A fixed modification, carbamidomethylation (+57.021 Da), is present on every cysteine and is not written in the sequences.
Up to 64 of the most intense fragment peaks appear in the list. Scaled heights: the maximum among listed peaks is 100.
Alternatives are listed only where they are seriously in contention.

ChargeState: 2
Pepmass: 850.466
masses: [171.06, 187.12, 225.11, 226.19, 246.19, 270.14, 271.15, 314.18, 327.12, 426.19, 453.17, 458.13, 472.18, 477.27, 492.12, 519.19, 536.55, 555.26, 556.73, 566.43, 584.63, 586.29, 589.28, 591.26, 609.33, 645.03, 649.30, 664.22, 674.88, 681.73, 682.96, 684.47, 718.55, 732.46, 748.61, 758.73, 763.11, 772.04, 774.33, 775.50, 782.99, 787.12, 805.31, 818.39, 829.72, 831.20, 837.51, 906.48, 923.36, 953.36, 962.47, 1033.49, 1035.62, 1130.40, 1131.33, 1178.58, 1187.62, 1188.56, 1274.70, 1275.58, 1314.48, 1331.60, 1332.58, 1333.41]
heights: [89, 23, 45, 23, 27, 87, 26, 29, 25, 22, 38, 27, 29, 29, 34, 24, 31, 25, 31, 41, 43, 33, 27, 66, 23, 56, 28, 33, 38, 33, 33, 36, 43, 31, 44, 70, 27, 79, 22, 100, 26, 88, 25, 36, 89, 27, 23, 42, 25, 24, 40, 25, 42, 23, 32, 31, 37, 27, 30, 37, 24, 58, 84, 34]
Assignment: VAVVGSGPAGSSAAETLVK [99%]
PTMs: none
Formula: C73H126N20O26
Cleavages seen: 11 of 18
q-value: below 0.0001
Source protein: Geranylgeranyl reductase (Tery_1823, Q114J4)
Organism: Trichodesmium erythraeum
Stretches of unproven order: V1-A2, G7-P8, S12-A14, E15-L17, V18-K19
Fragment annotation:
mz,ion
171.06,b2+
246.19,y2+
270.14,b3+
426.19,b5+
453.17,y9++
589.28,y5+
649.30,b8-H2O+
818.39,y8+
962.47,y10+
1033.49,y11+
1187.62,y13+
1188.56,y13+ M+1
1274.70,y14+
1331.60,y15+

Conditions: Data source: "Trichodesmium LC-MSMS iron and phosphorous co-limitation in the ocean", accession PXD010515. Source species: Trichodesmium erythraeum IMS101. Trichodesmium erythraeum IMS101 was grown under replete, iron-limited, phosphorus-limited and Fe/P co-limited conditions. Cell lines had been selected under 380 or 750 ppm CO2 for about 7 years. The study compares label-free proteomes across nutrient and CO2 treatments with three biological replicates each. Sample conditions: strain: IMS101. enzyme=trypsin. Instrument of acquisition: Orbitrap Fusion. Fragments were measured at unit resolution, so match them within 0.5 m/z.